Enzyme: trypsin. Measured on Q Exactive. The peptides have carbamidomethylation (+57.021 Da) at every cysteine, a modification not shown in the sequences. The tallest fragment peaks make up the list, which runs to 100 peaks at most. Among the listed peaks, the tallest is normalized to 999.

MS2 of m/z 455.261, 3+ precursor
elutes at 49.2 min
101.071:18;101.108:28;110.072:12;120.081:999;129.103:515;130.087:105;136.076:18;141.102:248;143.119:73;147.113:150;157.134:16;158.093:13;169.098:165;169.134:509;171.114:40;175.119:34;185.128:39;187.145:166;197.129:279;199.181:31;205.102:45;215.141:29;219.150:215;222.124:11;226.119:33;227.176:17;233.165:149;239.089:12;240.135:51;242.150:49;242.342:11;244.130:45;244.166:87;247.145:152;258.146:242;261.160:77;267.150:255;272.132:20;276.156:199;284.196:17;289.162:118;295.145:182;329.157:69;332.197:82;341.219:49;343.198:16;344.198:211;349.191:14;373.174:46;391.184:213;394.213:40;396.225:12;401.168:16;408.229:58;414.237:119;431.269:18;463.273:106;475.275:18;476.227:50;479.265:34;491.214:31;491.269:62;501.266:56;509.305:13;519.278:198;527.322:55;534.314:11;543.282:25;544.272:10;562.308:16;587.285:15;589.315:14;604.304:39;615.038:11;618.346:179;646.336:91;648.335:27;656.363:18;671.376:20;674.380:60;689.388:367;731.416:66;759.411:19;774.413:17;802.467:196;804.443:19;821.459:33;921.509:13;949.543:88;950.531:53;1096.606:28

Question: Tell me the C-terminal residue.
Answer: Lysine (K).

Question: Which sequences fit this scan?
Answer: APVFFIAVKDEK
Certainty: very high

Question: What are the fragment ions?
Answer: 101.108 K immonium | 120.081 F immonium | 129.103 y1-H2O+ | 130.087 y1-NH3+ | 141.102 a2+ | 143.119 int(AV-CO) | 147.113 y1+ | 157.134 int(IA-CO) | 169.098 b2+ | 169.134 int(PV-CO) | 171.114 int(AV) | 185.128 int(IA) | 197.129 int(PV) | 219.150 int(VF-CO) | 233.165 int(FI-CO) | 244.130 int(KD) | 247.145 int(VF) | 258.146 y2-H2O+ | 261.160 int(FI) | 267.150 int(FF-CO) | 276.156 y2+ | 284.196 int(IAV) | 295.145 int(FF) | 332.197 int(FIA) | 343.198 int(VKD) | 344.198 int(PVF) | 373.174 y3-H2O+ | 391.184 y3+ | 394.213 int(VFF) | 408.229 int(FFI) | 414.237 int(AVKD) | 431.269 int(FIAV) | 475.275 y8++ | 479.265 int(FFIA) | 491.269 int(PVFF) | 501.266 y4-H2O+ | 519.278 y4+ | 562.308 b5+ | 618.346 y5+ | 671.376 y6-H2O+ | 689.388 y6+ | 802.467 y7+ | 949.543 y8+ | 1096.606 y9+

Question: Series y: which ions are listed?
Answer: y1, y2, y3, y4, y5, y6, y7, y8 and y9.